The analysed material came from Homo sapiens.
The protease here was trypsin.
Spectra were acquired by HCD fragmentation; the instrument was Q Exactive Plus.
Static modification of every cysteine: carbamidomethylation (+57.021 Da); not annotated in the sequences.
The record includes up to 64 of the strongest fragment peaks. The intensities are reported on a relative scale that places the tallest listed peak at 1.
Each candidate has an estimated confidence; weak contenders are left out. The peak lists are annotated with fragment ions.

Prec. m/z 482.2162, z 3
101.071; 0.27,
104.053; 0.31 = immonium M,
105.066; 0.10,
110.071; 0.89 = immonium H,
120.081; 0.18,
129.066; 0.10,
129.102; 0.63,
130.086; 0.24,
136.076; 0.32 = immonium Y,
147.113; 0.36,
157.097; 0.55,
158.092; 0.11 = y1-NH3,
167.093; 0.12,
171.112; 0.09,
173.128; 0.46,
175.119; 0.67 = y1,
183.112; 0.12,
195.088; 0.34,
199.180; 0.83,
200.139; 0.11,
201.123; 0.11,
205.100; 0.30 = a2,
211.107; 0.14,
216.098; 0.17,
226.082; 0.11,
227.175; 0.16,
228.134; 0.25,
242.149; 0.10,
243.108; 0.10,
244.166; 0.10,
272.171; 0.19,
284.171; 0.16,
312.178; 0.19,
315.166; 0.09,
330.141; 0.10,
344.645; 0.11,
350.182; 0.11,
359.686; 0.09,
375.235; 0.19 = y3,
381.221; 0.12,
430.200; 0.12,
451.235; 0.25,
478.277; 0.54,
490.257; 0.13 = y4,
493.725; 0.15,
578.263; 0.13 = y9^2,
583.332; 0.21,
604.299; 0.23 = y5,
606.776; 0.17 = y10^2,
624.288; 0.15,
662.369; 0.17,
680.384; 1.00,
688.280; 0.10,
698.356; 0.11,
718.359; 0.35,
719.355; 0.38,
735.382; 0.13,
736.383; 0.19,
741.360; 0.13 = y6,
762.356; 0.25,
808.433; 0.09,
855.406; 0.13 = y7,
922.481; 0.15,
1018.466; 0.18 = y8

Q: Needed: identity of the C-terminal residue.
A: R, arginine.

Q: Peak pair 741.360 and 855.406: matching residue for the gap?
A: The distance between the peaks is 114.046, which fits the residue mass of asparagine (N), 114.043.

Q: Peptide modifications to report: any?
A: No, none to report.

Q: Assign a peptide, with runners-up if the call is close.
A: TMGHYNHNDSLR
Confidence in the match: 99%
Runners-up: -

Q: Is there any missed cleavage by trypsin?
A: None were missed.

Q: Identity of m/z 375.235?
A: m/z 375.235 = y3; the last 3 residues (SLR), charge 1+.

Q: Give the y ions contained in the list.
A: y1, y3, y4, y5, y6, y7, y8, y9 and y10.